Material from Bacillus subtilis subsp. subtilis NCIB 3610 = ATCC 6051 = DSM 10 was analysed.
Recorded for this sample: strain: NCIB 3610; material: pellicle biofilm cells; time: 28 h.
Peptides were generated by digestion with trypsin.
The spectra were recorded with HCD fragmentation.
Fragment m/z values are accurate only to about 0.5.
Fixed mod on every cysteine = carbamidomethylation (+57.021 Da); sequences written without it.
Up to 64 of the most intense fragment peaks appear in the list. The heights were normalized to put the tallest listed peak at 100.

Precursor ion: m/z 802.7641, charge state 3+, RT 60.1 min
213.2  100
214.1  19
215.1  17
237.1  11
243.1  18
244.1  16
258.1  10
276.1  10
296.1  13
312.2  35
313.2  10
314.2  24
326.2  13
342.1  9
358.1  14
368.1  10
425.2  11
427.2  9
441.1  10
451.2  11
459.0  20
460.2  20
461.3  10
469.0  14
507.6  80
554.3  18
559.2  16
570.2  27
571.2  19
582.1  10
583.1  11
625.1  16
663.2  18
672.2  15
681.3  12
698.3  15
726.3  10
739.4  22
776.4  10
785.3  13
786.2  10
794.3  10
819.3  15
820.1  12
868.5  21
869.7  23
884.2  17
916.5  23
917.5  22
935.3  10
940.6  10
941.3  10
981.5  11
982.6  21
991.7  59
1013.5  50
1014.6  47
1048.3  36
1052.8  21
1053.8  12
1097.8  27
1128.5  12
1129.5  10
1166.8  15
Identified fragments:
- y(2) +EK, 276.1
- y(4) +AI, 460.2
- y(5) +V, 559.2
- y(7) +FI, 819.3
- y(8) +P, 916.5
- y(8)^2, 459.0
- y(9) +P, 1013.5
- y(9)^2, 507.6
- y(10) +D, 1128.5
- y(19)^2, 1097.8
- b(2) +VL, 213.2
- b(3) +T, 314.2
- b(6) +YGF, 681.3
- b(3)-H2O, 296.1
- b(14)-H2O^2, 785.3
- b(14)^2 or b(7), 794.3
- y(10) iso1, 1129.5
Leading candidate: VLTYGFINQQNDPPFIVAIEK [99%]
Modified residues: none | Elemental formula: C113H172N26O32 | Intensity explained: 36%